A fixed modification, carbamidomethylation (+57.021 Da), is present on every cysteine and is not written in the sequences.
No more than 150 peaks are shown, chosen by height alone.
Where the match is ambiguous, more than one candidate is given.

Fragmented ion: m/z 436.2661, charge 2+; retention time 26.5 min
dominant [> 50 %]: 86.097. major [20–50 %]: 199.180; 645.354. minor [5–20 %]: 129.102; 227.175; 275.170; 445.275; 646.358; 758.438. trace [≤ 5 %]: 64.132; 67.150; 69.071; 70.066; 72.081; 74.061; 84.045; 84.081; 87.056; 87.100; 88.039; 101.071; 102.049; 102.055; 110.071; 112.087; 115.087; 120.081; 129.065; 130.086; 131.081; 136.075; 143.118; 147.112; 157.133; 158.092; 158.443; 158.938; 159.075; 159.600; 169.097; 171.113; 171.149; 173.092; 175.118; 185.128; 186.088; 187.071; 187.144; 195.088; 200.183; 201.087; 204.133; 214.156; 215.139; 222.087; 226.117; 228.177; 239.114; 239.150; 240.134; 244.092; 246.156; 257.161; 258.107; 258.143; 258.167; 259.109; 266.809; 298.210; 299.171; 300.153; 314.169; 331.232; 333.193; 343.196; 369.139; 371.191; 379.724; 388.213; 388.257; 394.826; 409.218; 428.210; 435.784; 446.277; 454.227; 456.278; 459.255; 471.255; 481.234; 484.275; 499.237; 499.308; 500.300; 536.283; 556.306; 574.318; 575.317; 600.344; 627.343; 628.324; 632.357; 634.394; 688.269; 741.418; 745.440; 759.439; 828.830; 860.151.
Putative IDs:
* ILAEGLQK (prob. 99%)
Precursor mass error: +0.2 ppm; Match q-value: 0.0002; Protein match: Adenosylhomocysteinase (TGGT1_225050, S7UW44); Protein positions: 283-290; Organism: Toxoplasma gondii; Order taken from the database: none
Identified fragments: E-18 immonium (84.045), K-17 immonium (84.081), L/I immonium (86.097), L/I immonium+i (87.100), Q immonium (101.071), E immonium (102.055), y1-18 (129.102), y1-17 (130.086), internal-GL-28 (143.118), y1 (147.112), internal-LA-28 (157.133), internal-EG-28 (159.075), internal-GL (171.113), internal-AE-28 (173.092), internal-LA (185.128), internal-EG (187.071), a2 (199.180), a2+i (200.183), internal-AE (201.087), b2 (227.175), b2+i (228.177), y2-18 (257.161), internal-AEG (258.107), y2-17 (258.143), y2-18+i (258.167), internal-AEG+i (259.109), y2 (275.170), b3 (298.210), internal-GLQ (299.171), internal-EGL (300.153), internal-LAE (314.169), internal-LAEG (371.191), y7(2+) (379.724), y3 (388.257), internal-EGLQ (428.210), y4 (445.275), y4+i (446.277), a5 (456.278), b5 (484.275), y5-18 (556.306), y5 (574.318), y5+i (575.317), y6-18 (627.343), y6-17 (628.324), y6 (645.354), y6+i (646.358), y7-17 (741.418), y7 (758.438), y7+i (759.439)

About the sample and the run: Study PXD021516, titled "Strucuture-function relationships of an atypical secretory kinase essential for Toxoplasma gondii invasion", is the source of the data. The sample was taken from Toxoplasma gondii GT1. The proteins were cleaved with trypsin. Source instrument: Q Exactive Plus.